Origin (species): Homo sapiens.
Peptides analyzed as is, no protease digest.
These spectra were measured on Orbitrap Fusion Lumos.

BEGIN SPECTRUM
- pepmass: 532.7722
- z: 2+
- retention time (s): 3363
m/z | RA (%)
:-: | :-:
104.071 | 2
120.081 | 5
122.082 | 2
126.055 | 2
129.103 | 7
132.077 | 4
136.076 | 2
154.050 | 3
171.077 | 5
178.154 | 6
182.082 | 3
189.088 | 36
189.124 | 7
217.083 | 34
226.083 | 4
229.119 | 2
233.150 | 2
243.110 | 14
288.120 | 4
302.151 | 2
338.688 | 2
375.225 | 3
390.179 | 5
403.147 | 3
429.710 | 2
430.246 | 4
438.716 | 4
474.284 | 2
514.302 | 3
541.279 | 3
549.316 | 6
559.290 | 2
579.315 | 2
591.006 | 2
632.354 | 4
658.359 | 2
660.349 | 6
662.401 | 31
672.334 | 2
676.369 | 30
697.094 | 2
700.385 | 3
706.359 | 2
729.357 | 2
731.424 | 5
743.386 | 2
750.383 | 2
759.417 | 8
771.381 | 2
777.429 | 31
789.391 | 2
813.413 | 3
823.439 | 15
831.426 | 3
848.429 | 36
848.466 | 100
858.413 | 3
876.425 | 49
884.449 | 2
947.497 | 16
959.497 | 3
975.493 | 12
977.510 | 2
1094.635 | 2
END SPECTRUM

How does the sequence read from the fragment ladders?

The precursor's neutral mass is 1063.530 Da, given m/z 532.7722 and charge 2+.

Take water plus a proton (19.018) as the start and read the y series from the C-terminus:
y2 189.124: +170.106 = a gap that may be A + V, or G + L/I (this step gives no order)
y? 549.316: +360.192 = a gap, left open
y? 662.401: +113.085 = L/I
y? 777.429: +115.028 = D
y? 848.466: +71.037 = A
y? 977.510: +129.044 = E
Beyond the last y ion, up to the whole peptide (MH+): 87.03 = S

We read the b series from the N-terminus, starting from a proton (1.007):
b2 217.083: +216.076 = a gap that may be C + L/I, or D + T, or E + S (this step gives no order)
b3 288.120: +71.037 = A
b4 403.147: +115.027 = D
b6 672.334: +269.187 = a gap that may be L/I + R (this step gives no order)
b7 729.357: +57.023 = G
b8 876.425: +147.068 = F
b9 975.493: +99.068 = V
Between the last b ion and the whole peptide (MH+ - H2O): 71.03 = A

Across the two ladders, b 672.334 to the complement of y 549.316: 156.11 = R

The spectrum matches SEADIRGFVA, whose calculated mass is 1063.530 Da. Note that the steps do not separate L from I.

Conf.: 0.99
Annotation:
120.081  F immonium
189.088  a2
189.124  y2
217.083  b2
229.119  internal DI
288.120  b3
403.147  b4
429.710  b8-H2O²⁺
438.716  b8²⁺
474.284  internal IRGF
549.316  y5
662.401  y6
672.334  b6
729.357  b7
759.417  y7-H2O
777.429  y7
848.429  a8
848.466  y8
858.413  b8-H2O
876.425  b8
947.497  a9
959.497  y9-H2O
975.493  b9
977.510  y9
Probably mixed in: NQFPGFKEV (2+), giving b2 243.110, y3 375.225, b3 390.179, y5 579.315, y6 676.369, y7 823.439